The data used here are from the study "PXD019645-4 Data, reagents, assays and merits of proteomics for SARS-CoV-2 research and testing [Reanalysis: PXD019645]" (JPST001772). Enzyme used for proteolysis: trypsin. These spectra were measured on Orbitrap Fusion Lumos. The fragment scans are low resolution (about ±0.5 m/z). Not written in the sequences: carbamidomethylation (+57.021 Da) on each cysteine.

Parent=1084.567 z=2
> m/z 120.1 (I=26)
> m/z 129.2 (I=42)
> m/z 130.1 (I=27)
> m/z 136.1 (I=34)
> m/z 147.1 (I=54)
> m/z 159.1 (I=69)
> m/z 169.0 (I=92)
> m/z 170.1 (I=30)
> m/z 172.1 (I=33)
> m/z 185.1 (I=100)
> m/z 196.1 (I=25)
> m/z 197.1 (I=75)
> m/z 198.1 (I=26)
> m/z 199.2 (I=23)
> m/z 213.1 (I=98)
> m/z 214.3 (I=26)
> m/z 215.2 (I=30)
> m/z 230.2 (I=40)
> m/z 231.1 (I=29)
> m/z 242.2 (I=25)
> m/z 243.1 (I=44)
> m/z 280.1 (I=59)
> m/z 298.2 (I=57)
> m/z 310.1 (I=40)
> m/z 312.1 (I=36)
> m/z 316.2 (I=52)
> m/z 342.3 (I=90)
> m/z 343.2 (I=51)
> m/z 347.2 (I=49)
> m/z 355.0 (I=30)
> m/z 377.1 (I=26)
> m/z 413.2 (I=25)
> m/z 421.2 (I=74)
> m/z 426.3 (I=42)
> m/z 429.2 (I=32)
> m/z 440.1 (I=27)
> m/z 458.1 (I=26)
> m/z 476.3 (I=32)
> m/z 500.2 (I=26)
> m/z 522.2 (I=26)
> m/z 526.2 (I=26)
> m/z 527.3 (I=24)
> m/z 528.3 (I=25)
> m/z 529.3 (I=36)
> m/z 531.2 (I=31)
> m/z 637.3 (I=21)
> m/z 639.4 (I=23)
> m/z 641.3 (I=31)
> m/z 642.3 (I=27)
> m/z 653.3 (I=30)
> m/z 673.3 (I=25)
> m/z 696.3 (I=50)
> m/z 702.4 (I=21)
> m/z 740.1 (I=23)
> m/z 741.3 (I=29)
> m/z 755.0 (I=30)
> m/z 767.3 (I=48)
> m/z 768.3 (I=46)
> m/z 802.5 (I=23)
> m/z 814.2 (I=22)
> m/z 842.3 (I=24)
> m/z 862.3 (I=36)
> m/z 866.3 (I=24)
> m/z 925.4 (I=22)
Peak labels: 147.1 y1 +K; 347.2 y3 +SL; 476.3 y4 +E; 639.4 y5 +Y; 696.3 y6 +G; 767.3 y7 +A; 866.3 y8 +V; 213.1 b2 +VL; 342.3 b3 +E; 528.3 b4 +W; 641.3 b5 +I; 242.2 y2-H2O; 185.1 a2; 500.2 a4; 120.1 imm. F; 136.1 imm. Y; 159.1 imm. W
Candidate peptides:
1. VLEWIDDKGVFVAGYESLK (almost certain)
Modifications: none; Theoretical neutral mass: 2167.1201 Da; Intensity explained: 33%